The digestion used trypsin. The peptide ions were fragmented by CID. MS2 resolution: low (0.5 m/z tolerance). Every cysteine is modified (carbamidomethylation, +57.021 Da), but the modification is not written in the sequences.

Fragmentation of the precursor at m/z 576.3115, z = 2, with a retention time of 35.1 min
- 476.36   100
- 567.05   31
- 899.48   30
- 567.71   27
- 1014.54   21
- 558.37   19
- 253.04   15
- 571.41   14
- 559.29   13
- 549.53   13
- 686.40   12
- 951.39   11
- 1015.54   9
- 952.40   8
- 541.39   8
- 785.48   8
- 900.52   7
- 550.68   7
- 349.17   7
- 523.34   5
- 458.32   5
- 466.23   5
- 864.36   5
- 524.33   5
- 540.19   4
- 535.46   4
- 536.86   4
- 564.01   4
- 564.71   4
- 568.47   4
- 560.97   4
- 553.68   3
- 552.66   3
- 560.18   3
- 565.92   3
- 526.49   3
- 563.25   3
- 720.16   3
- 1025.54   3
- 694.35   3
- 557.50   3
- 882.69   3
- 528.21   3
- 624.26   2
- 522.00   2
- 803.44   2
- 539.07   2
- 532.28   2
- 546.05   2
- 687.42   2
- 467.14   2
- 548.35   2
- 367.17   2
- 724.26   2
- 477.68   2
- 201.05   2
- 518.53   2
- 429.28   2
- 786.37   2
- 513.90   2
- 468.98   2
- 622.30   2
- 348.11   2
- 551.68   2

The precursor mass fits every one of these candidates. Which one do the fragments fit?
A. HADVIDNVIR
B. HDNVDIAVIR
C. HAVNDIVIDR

B, which is HDNVDIAVIR. Matches among the b and y ions: 2 for A, 12 for B and 2 for C.

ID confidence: 0.99
Fragment annotation: 458.32 y4, 571.41 y5, 686.40 y6, 785.48 y7, 899.48 y8, 1014.54 y9, 253.04 b2, 367.17 b3, 466.23 b4, 694.35 b6, 864.36 b8, 349.17 b3-H2O, 563.25 b5-H2O, 567.05 parent-H2O++, 687.42 y6 isotope, 786.37 y7 isotope, 900.52 y8 isotope, 1015.54 y9 isotope